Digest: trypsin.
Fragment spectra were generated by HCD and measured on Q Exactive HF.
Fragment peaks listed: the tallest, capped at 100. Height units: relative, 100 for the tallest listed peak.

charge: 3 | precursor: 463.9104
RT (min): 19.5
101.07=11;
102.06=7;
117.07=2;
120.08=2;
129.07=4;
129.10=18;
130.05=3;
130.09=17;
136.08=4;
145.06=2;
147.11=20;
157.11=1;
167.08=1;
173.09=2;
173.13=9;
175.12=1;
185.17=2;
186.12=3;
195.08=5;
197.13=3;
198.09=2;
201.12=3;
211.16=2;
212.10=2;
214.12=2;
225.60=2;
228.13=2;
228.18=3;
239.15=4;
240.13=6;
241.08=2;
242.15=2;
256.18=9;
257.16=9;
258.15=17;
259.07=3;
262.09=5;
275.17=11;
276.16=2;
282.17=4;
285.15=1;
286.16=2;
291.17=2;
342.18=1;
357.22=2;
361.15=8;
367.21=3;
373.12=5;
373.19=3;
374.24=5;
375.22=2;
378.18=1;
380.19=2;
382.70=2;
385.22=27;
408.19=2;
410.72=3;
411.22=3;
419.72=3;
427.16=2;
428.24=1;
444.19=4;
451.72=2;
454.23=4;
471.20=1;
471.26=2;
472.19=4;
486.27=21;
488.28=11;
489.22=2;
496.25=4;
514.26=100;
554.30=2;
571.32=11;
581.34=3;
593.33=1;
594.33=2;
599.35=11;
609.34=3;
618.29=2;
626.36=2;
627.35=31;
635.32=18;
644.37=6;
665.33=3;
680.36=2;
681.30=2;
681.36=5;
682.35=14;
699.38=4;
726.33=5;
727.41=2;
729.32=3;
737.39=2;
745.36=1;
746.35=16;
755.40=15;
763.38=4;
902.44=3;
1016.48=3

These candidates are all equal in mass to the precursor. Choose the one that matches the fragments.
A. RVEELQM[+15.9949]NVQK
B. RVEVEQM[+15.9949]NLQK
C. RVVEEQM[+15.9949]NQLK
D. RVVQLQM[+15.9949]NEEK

Option A.

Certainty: 99%
Ions assigned: 101.07 Imm-Q; 102.06 Imm-E; 129.10 y1-H2O; 130.09 y1-NH3; 147.11 y1; 186.12 internal NV-CO; 214.12 internal NV; 228.13 internal VQ; 228.18 a2; 239.15 b2-NH3; 242.15 internal LQ; 256.18 b2; 257.16 y2-H2O; 258.15 y2-NH3; 262.09 internal M[+15.9949]N; 275.17 y2; 342.18 internal NVQ; 357.22 a3; 361.15 internal M[+15.9949]NV; 367.21 b3-H2O; 374.24 y3; 385.22 b3; 451.72 b7^2+; 471.26 y4-NH3; 486.27 a4; 488.28 y4; 489.22 internal QM[+15.9949]NV; 496.25 b4-H2O; 514.26 b4; 571.32 y5-CH4SO; 599.35 a5; 609.34 b5-H2O; 618.29 y5-NH3; 627.35 b5; 635.32 y5; 699.38 y6-CH4SO; 727.41 a6; 737.39 b6-H2O; 746.35 y6-NH3; 755.40 b6; 763.38 y6; 902.44 b7; 1016.48 b8